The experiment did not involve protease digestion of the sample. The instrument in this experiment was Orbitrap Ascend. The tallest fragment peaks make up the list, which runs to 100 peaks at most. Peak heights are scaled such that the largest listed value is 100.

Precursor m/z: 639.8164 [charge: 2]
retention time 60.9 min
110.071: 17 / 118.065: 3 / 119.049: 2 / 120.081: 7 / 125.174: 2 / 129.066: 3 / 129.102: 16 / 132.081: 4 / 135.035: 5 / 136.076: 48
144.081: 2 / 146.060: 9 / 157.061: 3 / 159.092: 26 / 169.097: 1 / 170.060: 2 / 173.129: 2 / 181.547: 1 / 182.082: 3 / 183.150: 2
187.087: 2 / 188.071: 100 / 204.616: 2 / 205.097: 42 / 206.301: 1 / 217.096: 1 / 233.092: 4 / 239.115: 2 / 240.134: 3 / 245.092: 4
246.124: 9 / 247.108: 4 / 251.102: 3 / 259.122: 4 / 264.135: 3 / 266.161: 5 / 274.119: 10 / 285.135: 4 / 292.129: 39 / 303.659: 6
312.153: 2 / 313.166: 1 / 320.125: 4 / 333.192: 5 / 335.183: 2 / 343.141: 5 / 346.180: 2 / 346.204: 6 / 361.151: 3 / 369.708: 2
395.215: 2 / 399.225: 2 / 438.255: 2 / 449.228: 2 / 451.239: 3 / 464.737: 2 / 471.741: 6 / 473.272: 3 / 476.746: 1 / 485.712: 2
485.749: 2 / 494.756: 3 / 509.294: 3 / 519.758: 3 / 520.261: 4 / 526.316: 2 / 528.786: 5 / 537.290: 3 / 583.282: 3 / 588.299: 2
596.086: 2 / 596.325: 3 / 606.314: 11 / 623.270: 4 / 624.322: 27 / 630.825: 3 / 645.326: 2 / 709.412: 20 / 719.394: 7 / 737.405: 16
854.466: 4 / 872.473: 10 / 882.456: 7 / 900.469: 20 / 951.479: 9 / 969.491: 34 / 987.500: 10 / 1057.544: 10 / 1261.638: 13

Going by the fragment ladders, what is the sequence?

The neutral mass of the precursor (m/z 639.8164, 2+) is 1277.618 Da.

b ions read from the N-terminal end; the starting point is a proton (1.007):
b2 239.115: +238.108 = a gap, perhaps H + T
b3 395.215: +156.100 = R
b5 537.290: +142.075 = a gap consistent with A + A
b6 624.322: +87.032 = S
b7 737.405: +113.083 = L/I
b8 900.469: +163.064 = Y
b9 987.500: +87.031 = S
End of the b ladder to MH+ - H2O: 273.11 = a gap, perhaps S + W

These steps get as far as <gap 238.108>R<gap 142.075>SLYS<gap 273.11>, leaving the gaps open. I and L are not distinguished.

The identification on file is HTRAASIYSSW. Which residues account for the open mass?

HT weighs 238.107, for the gap of 238.108.
AA weighs 142.074, for the gap of 142.075.
SW weighs 273.111, for the gap of 273.11.
Calculated mass 1277.615 Da; observed 1277.618 Da.

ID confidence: secure
What each peak is: 205.10 (y1), 292.13 (y2), 239.12 (b2), 395.22 (b3), 537.29 (b5), 624.32 (b6), 737.41 (b7), 900.47 (b8), 987.50 (b9), 187.09 (y1-H2O), 274.12 (y2-H2O), 361.15 (y3-H2O), 449.23 (b4-NH3), 520.26 (b5-NH3), 606.31 (b6-H2O), 303.66 (b6-H2O 2+), 719.39 (b7-H2O), 882.46 (b8-H2O), 969.49 (b9-H2O), 509.29 (a5), 596.33 (a6), 709.41 (a7), 872.47 (a8), 233.09 (internal YS-H2O), 251.10 (internal YS), 110.07 (H immonium), 136.08 (Y immonium), 159.09 (W immonium)